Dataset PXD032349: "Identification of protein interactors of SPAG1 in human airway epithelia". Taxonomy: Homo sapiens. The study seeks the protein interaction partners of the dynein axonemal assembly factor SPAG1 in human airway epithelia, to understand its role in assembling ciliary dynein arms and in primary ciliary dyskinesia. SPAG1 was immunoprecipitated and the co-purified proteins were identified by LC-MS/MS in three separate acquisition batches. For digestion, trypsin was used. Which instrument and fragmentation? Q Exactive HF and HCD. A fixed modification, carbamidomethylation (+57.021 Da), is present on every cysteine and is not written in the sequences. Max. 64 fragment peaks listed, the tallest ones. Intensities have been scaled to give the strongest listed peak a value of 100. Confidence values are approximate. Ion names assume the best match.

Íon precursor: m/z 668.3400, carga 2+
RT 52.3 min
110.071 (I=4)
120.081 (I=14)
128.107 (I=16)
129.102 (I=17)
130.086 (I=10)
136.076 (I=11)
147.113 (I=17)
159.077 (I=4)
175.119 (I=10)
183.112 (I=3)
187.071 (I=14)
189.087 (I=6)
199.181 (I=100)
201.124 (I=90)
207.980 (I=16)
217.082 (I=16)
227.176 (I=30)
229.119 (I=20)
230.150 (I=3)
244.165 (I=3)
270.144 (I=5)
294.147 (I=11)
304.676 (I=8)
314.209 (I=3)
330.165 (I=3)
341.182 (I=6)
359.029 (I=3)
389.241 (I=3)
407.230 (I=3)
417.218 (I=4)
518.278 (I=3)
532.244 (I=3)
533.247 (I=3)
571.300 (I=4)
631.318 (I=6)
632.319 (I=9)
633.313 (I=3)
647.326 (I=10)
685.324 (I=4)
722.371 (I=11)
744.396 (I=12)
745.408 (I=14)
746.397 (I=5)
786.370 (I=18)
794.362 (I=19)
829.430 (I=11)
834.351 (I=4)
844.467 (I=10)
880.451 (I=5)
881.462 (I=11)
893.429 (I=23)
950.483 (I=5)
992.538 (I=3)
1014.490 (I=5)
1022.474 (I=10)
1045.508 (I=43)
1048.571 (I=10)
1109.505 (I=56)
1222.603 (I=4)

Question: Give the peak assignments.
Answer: y1+ +K 147.113, y3+ +LE 389.241, y4+ +E 518.278, y5+ +E 647.326, y6+ +M[Oxidation] 794.362, y7+ +V 893.429, y8+ +E 1022.474, y9+ +S 1109.505, b2+ +LL 227.176, b3+ +S 314.209, y1-H2O+ 129.102, y1-NH3+ 130.086, y7-CH4SO+ 829.430, y9-CH4SO+ 1045.508, a2+ 199.181, internal LSE 330.165

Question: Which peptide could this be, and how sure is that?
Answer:
- LLSEVM[Oxidation]EELEK 99%